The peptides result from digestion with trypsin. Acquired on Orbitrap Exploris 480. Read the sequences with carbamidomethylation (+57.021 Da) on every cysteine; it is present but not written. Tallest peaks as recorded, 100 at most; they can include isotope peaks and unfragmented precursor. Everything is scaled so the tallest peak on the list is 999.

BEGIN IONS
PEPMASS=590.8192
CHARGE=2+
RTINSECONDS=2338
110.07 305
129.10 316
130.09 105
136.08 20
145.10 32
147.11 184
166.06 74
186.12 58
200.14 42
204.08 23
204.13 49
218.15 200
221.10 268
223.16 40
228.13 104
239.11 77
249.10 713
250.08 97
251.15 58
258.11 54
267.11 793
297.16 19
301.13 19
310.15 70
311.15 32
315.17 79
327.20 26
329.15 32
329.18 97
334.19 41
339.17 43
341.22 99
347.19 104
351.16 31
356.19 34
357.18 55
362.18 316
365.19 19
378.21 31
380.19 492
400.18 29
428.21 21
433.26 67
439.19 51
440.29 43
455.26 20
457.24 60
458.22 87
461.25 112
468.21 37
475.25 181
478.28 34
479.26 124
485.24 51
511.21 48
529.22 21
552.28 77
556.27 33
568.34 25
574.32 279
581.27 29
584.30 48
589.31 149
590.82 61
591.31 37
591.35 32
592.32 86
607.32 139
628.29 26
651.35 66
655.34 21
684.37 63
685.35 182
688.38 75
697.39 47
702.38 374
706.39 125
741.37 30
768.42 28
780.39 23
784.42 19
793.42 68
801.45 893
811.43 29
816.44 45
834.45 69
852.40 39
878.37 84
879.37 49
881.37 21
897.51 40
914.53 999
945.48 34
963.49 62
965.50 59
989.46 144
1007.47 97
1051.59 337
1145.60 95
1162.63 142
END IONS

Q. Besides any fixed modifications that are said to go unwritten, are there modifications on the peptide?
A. No, none.

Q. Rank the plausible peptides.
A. EHLVQVQEAK - 99%

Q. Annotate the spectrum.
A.
imm(H)	110.07
y1-H2O	129.10
y1-NH3	130.09
y1	147.11
y2-H2O	200.14
y2	218.15
int(HL-CO)	223.16
int(VQ)	228.13
a2	239.11
b2-H2O	249.10
int(HL)	251.15
int(QE)	258.11
b2	267.11
int(VQV)	327.20
int(QEA)	329.15
y3-H2O	329.18
int(VQE-H2O)	339.17
int(LVQ)	341.22
y3	347.19
int(QVQ)	356.19
int(VQE)	357.18
b3-H2O	362.18
b3	380.19
int(VQEA)	428.21
int(LVQV)	440.29
int(VQVQ)	455.26
y4-H2O	457.24
y4-NH3	458.22
b4-H2O	461.25
y4	475.25
int(HLVQ)	478.28
b4	479.26
int(QVQE)	485.24
y5	574.32
precursor(2+)	590.82
b5	607.32
y6-H2O	684.37
y6-NH3	685.35
b6-H2O	688.38
y6	702.38
b6	706.39
y7-NH3	784.42
y7	801.45
b7-H2O	816.44
b7	834.45
y8-NH3	897.51
y8	914.53
b8-H2O	945.48
b8	963.49
y9	1051.59

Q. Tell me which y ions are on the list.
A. y1, y2, y3, y4, y5, y6, y7, y8 and y9.

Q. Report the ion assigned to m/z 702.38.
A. Peak m/z 702.38 -> y6: the last 6 residues (QVQEAK), charge 1+.

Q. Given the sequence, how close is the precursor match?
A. Against the calculated m/z of 590.8197, the error is -0.8 ppm.

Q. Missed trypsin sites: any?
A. No missed sites.